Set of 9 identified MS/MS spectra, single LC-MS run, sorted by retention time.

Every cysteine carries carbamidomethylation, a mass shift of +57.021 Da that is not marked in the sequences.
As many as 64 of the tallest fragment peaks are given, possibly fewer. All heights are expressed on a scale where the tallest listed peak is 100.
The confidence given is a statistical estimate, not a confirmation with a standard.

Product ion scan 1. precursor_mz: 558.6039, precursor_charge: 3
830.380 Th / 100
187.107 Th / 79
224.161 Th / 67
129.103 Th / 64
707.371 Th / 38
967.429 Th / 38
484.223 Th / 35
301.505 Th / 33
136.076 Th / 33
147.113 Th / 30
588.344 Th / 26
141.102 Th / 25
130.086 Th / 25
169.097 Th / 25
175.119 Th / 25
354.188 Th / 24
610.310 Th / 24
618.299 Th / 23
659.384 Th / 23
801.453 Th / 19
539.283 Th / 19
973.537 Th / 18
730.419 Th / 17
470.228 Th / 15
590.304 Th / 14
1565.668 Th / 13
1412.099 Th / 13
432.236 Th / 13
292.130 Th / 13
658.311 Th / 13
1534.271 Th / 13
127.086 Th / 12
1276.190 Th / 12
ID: GAFRGEPDHPAYGATK
Confidence: high
Not ruled out: nothing close
Modified residues: none
Error: -3.5 ppm
Source protein: SDR family oxidoreductase (OGH68_08230, A0ABY6I6V9)
Precursor neutral mass: 1672.790 Da
Fragment matches: 129.103 -> y1-H2O, 130.086 -> y1-NH3, 136.076 -> imm Y, 141.102 -> internal PA-CO, 147.113 -> y1, 169.097 -> internal PA, 292.130 -> internal AYG, 354.188 -> y7^2, 432.236 -> b4, 484.223 -> b9^2, 539.283 -> y5, 590.304 -> a6, 618.299 -> b6, 707.371 -> y7, 830.380 -> b8, 967.429 -> b9
Probable co-eluting peptide: DVPTTGETAAAAAQNKK, charge 3, m/z 558.29; its peaks: 588.344 -> y5, 659.384 -> y6, 730.419 -> y7, 801.453 -> y8, 973.537 -> y10

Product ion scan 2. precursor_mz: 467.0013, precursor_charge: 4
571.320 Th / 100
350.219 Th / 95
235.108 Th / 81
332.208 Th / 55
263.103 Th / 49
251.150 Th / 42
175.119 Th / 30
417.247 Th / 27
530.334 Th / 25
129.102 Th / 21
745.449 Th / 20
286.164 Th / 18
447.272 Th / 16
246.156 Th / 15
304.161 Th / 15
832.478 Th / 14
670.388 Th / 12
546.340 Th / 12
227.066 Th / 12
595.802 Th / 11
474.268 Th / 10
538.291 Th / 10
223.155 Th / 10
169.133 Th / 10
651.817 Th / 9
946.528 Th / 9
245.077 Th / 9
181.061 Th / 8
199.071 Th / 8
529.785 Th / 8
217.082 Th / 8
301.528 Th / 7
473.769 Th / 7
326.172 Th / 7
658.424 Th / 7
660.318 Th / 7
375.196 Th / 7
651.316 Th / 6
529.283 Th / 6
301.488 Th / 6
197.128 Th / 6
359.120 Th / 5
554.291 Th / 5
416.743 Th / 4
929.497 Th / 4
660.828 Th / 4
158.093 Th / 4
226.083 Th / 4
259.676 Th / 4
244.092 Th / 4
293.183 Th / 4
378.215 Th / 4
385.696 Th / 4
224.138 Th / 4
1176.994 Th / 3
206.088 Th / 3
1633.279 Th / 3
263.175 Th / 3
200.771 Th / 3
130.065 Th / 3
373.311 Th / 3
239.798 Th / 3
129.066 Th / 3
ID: HLVPVEDENSSKLLER
Confidence: very high
Not ruled out: nothing close
Modified residues: none
Error: +3.8 ppm
Source protein: Dihydrolipoyl dehydrogenase (lpdA, A0ABY6I409)
Precursor neutral mass: 1863.976 Da
Fragment matches: 158.093 -> y1-NH3, 169.133 -> internal VP-CO, 175.119 -> y1, 197.128 -> internal VP, 217.082 -> internal ED-CO, 223.155 -> a2, 224.138 -> b4^2, 226.083 -> internal EN-H2O, 227.066 -> internal ED-H2O, 244.092 -> internal EN, 245.077 -> internal ED, 251.150 -> b2, 304.161 -> y2, 326.172 -> internal PVE, 332.208 -> b3-H2O, 350.219 -> b3, 359.120 -> internal DEN, 416.743 -> y7^2, 417.247 -> y3, 447.272 -> b4, 473.769 -> y8^2, 529.283 -> y9-H2O^2, 529.785 -> y9-NH3^2, 530.334 -> y4, 538.291 -> y9^2, 546.340 -> b5, 595.802 -> y10^2, 651.316 -> y11-H2O^2, 651.817 -> y11-NH3^2, 658.424 -> y5, 660.318 -> y11^2, 745.449 -> y6, 832.478 -> y7, 929.497 -> y8-NH3, 946.528 -> y8

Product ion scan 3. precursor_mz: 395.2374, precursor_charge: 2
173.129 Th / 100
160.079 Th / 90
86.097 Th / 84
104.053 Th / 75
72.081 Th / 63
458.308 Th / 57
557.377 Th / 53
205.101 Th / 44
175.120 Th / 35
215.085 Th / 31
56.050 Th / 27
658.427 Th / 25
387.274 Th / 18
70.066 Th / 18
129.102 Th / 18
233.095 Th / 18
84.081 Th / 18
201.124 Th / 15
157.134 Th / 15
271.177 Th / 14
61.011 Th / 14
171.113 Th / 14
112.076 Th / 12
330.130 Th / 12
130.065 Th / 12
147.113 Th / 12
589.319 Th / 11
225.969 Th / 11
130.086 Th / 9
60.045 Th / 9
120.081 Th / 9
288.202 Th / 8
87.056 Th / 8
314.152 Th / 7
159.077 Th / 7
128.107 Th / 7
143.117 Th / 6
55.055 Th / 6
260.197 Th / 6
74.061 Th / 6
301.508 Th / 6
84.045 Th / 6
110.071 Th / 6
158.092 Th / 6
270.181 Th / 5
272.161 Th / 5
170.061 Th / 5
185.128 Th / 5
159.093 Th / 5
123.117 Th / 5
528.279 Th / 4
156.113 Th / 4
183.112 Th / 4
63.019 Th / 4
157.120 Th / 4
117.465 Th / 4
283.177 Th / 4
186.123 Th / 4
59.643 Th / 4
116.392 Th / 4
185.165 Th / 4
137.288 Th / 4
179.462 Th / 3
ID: MTVAVLR
Confidence: very high
Not ruled out: nothing close
Modified residues: none
Error: +3.0 ppm
Source protein: PPA1309 family protein (OGH68_24335, A0ABY6IBA4)
Precursor neutral mass: 788.460 Da
Fragment matches: 72.081 -> imm V, 74.061 -> imm T, 86.097 -> imm L/I, 104.053 -> imm M, 143.117 -> internal VA-CO, 158.092 -> y1-NH3, 171.113 -> internal VA, 173.129 -> internal TV-CO, 175.120 -> y1, 183.112 -> internal TV-H2O, 201.124 -> internal TV, 205.101 -> a2, 215.085 -> b2-H2O, 233.095 -> b2, 270.181 -> internal VAV, 271.177 -> y2-NH3, 272.161 -> internal TVA, 288.202 -> y2, 314.152 -> b3-H2O, 387.274 -> y3, 458.308 -> y4, 557.377 -> y5, 658.427 -> y6

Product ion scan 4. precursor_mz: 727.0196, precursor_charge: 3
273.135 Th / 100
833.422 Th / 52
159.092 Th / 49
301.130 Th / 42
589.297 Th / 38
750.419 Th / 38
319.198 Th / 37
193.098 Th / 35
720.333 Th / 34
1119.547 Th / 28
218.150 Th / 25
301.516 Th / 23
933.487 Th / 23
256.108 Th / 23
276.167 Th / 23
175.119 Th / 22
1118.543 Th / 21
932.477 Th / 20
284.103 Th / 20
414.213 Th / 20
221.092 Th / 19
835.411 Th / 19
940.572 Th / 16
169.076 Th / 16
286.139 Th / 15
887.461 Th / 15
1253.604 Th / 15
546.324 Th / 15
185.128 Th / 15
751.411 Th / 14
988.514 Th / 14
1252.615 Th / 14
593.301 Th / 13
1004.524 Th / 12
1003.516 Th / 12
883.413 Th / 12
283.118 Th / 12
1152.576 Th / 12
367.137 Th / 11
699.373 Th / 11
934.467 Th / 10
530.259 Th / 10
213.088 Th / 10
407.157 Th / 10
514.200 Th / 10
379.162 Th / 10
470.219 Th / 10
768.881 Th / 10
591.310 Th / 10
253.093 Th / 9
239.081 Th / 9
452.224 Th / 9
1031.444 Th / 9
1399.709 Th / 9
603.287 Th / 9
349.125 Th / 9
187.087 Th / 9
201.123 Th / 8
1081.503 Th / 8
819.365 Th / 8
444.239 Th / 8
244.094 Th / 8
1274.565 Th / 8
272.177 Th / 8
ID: NWINDHFTYTHGFGAVTAK
Confidence: very high
Not ruled out: nothing close
Modified residues: none
Error: +4.0 ppm
Source protein: UPF0182 protein OGH68_24340 (OGH68_24340, A0ABY6II32)
Precursor neutral mass: 2178.037 Da
Fragment matches: 159.092 -> imm W, 201.123 -> y2-NH3, 218.150 -> y2, 273.135 -> a2, 283.118 -> b2-H2O, 284.103 -> b2-NH3, 301.130 -> b2, 319.198 -> y3, 367.137 -> internal NDH, 414.213 -> b3, 444.239 -> y9^2, 514.200 -> internal NDHF, 546.324 -> y6, 750.419 -> y8, 768.881 -> y14^2, 883.413 -> y16^2, 887.461 -> y9, 988.514 -> y10, 1252.615 -> y12, 1274.565 -> b10-H2O, 1399.709 -> y13

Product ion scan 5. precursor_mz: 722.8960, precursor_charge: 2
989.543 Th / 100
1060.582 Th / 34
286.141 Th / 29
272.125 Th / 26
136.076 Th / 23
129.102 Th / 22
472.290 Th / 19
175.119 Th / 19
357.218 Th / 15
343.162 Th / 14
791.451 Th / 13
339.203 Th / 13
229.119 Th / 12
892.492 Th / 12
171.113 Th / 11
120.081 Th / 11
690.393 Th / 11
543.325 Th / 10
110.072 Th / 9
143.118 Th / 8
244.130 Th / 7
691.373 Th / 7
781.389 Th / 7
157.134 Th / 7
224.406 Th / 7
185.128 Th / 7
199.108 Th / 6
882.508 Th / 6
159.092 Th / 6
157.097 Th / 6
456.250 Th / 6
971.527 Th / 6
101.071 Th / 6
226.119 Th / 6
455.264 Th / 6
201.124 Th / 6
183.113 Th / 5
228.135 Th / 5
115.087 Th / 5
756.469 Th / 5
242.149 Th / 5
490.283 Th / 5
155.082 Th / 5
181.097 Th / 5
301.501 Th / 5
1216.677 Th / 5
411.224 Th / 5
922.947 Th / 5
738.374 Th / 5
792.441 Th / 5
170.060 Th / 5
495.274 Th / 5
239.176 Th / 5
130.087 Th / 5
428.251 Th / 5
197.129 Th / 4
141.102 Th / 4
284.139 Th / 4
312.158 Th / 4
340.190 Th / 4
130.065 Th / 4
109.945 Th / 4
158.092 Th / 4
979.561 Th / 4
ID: LDGVAPTTFAPLSR
Confidence: very high
Not ruled out: nothing close
Modified residues: none
Error: +3.6 ppm
Precursor neutral mass: 1443.777 Da
Fragment matches: 120.081 -> imm F, 129.102 -> internal GV-CO, 143.118 -> internal VA-CO, 157.097 -> internal GV, 158.092 -> y1-NH3, 171.113 -> internal VA, 175.119 -> y1, 181.097 -> internal PT-H2O, 199.108 -> internal PT, 201.124 -> a2, 228.135 -> internal GVA, 229.119 -> b2, 272.125 -> internal DGV, 286.141 -> b3, 343.162 -> internal DGVA, 428.251 -> a5, 455.264 -> y4-NH3, 456.250 -> b5, 472.290 -> y4, 495.274 -> y9^2, 543.325 -> y5, 690.393 -> y6, 791.451 -> y7, 892.492 -> y8, 971.527 -> y9-H2O, 989.543 -> y9, 1060.582 -> y10, 1216.677 -> y12

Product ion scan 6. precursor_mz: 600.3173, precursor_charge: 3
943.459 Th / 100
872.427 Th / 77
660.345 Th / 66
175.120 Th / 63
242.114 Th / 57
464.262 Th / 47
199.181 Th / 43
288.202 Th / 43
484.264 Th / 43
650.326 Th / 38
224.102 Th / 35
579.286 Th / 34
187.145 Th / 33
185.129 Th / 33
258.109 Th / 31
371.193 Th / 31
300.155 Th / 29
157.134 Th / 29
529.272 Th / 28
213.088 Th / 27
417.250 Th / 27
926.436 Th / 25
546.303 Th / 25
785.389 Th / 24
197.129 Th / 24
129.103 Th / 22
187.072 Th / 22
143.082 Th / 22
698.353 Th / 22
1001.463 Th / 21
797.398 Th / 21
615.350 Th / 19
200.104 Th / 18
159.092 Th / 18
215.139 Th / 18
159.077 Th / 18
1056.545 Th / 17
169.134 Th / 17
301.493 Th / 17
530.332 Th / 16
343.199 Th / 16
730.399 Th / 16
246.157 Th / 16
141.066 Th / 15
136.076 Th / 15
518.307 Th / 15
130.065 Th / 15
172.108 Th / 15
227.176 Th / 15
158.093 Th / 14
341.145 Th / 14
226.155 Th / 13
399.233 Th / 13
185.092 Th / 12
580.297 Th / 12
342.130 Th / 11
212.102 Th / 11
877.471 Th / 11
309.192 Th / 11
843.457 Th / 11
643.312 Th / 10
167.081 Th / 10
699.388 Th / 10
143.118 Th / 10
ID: GTTLLADAIASSVDTHAR
Confidence: very high
Not ruled out: nothing close
Modified residues: none
Error: +4.4 ppm
Precursor neutral mass: 1797.930 Da
Fragment matches: 141.066 -> b2-H2O, 158.093 -> y1-NH3, 159.077 -> b2, 175.120 -> y1, 242.114 -> b3-H2O, 246.157 -> y2, 258.109 -> internal ADA, 300.155 -> internal LAD, 343.199 -> internal AIAS, 371.193 -> internal LADA, 484.264 -> y4, 698.353 -> y6, 785.389 -> y7, 872.427 -> y8, 926.436 -> y9-NH3, 943.459 -> y9, 1056.545 -> y10
Probable co-eluting peptide: RFLENPDEFADAFAR, charge 3, m/z 599.96; its peaks: 464.262 -> y4, 546.303 -> b4, 579.286 -> y5, 650.326 -> y6, 660.345 -> b5, 797.398 -> y7

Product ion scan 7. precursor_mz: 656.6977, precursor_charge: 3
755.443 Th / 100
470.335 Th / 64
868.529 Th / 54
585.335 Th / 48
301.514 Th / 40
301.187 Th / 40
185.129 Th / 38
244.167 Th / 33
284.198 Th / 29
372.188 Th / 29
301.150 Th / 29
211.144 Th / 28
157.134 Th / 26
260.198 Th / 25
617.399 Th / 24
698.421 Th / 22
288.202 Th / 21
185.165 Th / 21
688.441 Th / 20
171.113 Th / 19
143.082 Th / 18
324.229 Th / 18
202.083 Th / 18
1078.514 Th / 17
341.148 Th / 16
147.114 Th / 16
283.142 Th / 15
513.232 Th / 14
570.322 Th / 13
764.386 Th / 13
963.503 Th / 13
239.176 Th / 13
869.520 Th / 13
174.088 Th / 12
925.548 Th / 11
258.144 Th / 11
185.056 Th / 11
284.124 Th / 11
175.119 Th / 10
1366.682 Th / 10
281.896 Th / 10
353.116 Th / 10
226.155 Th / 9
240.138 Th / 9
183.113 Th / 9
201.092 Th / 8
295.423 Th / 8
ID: NSVAVVTDGSAVLGLGNIGPK
Confidence: very high
Not ruled out: nothing close
Modified residues: none
Error: +1.3 ppm
Source protein: NAD-dependent malic enzyme (OGH68_13455, A0ABY6I8T8)
Precursor neutral mass: 1967.071 Da
Fragment matches: 147.114 -> y1, 171.113 -> internal VA, 174.088 -> a2, 185.056 -> b2-NH3, 202.083 -> b2, 226.155 -> y2-H2O, 244.167 -> y2, 258.144 -> internal SVA, 283.142 -> b3-H2O, 284.124 -> b3-NH3, 284.198 -> internal AVL, 301.150 -> b3, 301.187 -> y3, 372.188 -> b4, 570.322 -> b6, 585.335 -> y6, 698.421 -> y7, 755.443 -> y8, 868.529 -> y9

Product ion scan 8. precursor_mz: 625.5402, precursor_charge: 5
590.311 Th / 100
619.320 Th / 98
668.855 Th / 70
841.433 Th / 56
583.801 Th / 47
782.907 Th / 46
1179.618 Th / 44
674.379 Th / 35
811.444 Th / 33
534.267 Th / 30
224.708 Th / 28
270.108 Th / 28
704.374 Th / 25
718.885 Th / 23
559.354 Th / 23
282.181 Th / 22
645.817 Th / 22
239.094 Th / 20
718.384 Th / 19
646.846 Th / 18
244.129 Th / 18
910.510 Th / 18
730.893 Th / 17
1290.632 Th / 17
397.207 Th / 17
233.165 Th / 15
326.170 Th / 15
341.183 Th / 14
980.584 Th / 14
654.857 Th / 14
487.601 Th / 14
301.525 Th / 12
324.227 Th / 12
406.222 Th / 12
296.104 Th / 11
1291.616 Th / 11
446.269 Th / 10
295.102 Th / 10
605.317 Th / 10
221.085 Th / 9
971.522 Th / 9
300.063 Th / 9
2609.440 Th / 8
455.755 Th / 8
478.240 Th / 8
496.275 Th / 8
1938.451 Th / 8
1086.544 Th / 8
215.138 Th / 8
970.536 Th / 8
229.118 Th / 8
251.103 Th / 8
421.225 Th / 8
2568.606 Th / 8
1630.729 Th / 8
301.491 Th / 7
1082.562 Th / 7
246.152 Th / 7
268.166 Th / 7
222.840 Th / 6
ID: DRFTALHPEVAVVEVPALPGDVHDLTGLR
Confidence: very high
Not ruled out: nothing close
Modified residues: none
Error: +4.3 ppm
Precursor neutral mass: 3122.665 Da
Fragment matches: 215.138 -> internal LT, 229.118 -> internal EV, 268.166 -> internal VPA, 270.108 -> internal PGD, 282.181 -> internal PAL, 326.170 -> internal PEV, 397.207 -> internal PEVA, 406.222 -> y7^2, 421.225 -> b7^2, 446.269 -> y4, 455.755 -> y8^2, 487.601 -> y14^3, 496.275 -> internal PEVAV, 534.267 -> b9^2, 559.354 -> y5, 583.801 -> b10^2, 590.311 -> y11^2, 619.320 -> b11^2, 646.846 -> y12^2, 668.855 -> b12^2, 674.379 -> y6, 704.374 -> b6, 718.384 -> b13^2, 718.885 -> b13^2 isotope, 730.893 -> y14^2, 782.907 -> b14^2, 811.444 -> y7, 841.433 -> b7, 910.510 -> y8, 970.536 -> y19-H2O^2, 1082.562 -> y10, 1179.618 -> y11

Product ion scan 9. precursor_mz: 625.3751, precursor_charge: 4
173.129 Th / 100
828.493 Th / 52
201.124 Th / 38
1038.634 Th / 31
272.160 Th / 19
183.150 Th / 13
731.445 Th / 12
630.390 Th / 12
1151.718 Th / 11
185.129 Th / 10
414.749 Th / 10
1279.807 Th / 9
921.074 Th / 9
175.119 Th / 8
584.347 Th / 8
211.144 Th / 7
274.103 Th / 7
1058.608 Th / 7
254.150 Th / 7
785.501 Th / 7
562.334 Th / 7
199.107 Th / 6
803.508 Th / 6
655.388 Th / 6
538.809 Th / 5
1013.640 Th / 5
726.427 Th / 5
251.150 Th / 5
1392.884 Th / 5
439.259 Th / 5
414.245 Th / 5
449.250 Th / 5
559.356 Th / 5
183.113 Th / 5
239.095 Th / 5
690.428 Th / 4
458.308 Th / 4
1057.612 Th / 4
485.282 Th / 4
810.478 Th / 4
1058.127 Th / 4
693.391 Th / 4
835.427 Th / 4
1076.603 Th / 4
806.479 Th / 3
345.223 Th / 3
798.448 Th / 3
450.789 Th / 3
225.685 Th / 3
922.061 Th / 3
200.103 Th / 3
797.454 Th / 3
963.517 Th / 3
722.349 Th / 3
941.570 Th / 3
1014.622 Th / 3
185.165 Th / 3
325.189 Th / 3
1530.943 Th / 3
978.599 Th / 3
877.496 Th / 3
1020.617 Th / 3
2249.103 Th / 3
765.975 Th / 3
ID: TVALSADPTLHLKLPLPTATLGLR
Confidence: very high
Not ruled out: nothing close
Modified residues: none
Error: +3.2 ppm
Precursor neutral mass: 2497.471 Da
Fragment matches: 173.129 -> a2, 175.119 -> y1, 183.113 -> b2-H2O, 183.150 -> internal LP-CO, 185.129 -> internal AL, 199.107 -> internal PT, 201.124 -> b2, 211.144 -> internal LP, 251.150 -> internal LH, 254.150 -> b3-H2O, 272.160 -> b3, 274.103 -> internal SAD, 345.223 -> y3, 414.749 -> y8^2, 449.250 -> internal PTLH, 458.308 -> y4, 559.356 -> y5, 562.334 -> internal PTLHL, 630.390 -> y6, 690.428 -> internal PTLHLK, 731.445 -> y7, 810.478 -> y8-H2O, 828.493 -> y8, 921.074 -> y17^2, 941.570 -> y9, 978.599 -> y18^2, 1020.617 -> y10-H2O, 1038.634 -> y10, 1057.612 -> y20^2, 1151.718 -> y11, 1279.807 -> y12, 1392.884 -> y13

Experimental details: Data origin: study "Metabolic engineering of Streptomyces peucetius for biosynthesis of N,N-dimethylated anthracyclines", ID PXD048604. Sampled organism(s): Streptomyces peucetius subsp. caesius. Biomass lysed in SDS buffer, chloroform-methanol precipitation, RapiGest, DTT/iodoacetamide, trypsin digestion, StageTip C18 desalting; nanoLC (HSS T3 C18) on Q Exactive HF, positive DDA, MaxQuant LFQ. The protease here was trypsin. Run on Q Exactive HF, fragmented with HCD.